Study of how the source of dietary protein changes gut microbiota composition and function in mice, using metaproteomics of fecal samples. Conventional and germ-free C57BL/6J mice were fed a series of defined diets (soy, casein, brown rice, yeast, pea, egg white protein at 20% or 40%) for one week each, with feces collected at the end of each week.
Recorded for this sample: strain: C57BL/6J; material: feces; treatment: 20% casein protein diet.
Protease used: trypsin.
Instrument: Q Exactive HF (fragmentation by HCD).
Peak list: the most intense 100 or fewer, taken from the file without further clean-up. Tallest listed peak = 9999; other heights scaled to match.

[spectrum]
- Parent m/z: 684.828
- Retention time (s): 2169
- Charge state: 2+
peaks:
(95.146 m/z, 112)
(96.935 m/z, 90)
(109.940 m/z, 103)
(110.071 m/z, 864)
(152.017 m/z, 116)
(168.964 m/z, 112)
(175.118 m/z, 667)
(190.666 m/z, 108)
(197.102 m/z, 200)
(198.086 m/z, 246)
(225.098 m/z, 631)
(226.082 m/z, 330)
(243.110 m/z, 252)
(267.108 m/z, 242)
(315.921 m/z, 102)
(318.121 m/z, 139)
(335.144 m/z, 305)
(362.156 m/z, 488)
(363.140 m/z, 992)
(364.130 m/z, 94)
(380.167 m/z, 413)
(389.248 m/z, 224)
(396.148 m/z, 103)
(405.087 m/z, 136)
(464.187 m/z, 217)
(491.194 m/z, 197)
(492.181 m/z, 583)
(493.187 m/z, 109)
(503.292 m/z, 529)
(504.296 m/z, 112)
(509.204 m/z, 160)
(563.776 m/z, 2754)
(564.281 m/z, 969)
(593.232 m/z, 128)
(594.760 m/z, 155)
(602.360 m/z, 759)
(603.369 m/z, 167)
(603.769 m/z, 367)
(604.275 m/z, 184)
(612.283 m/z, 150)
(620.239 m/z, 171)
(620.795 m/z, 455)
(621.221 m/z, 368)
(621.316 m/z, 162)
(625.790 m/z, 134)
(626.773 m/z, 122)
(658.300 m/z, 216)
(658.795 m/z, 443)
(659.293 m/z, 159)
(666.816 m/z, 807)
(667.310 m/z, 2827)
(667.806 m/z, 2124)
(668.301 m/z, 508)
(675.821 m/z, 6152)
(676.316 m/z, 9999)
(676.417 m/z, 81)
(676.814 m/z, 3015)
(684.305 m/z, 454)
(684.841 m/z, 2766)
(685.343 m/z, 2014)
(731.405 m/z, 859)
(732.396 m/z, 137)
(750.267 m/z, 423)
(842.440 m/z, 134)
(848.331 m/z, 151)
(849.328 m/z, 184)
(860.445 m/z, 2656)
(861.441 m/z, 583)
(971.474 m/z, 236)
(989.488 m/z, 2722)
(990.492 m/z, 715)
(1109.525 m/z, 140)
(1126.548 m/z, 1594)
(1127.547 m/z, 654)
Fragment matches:
- 175.118: y1
- 389.248: y3
- 503.292: y4
- 602.360: y5
- 731.405: y6
- 860.445: y7
- 989.488: y8
- 1126.548: y9
- 563.776: y9^2+
- 620.795: y10^2+
- 243.110: b2
- 380.167: b3
- 509.204: b4
- 842.440: y7-H2O
- 971.474: y8-H2O
- 1109.525: y9-NH3
- 612.283: y10-NH3^2+
- 225.098: b2-H2O
- 226.082: b2-NH3
- 362.156: b3-H2O
- 363.140: b3-NH3
- 491.194: b4-H2O
- 492.181: b4-NH3
- 620.239: b5-H2O
- 621.221: b5-NH3
- 750.267: b6-NH3
- 849.328: b7-NH3
- 675.821: prec-H2O^2+
- 676.316: prec-NH3^2+
- 267.108: HE internal
- 396.148: HEE internal
- 110.071: imm. H
- 493.187: b4-NH3 M+1
- 504.296: y4 M+1
- 564.281: y9^2+ M+1
- 603.369: y5 M+1
- 676.814: prec-NH3^2+ M+1
- 861.441: y7 M+1
- 990.492: y8 M+1
- 1127.547: y9 M+1
Shortlist: {"QNHEEEVNTLR": "very strong, 99%"}
Modified residues: none | Theoretical neutral mass: 1367.6430 Da | Bond coverage: 9 of 10 | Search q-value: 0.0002 | From protein: Keratin, type I cuticular Ha3-II (Krt33b, Q61897) | Position in protein: 192-202 | Observed mass: 1367.641 Da | Residues whose order the peaks leave open: T9-L10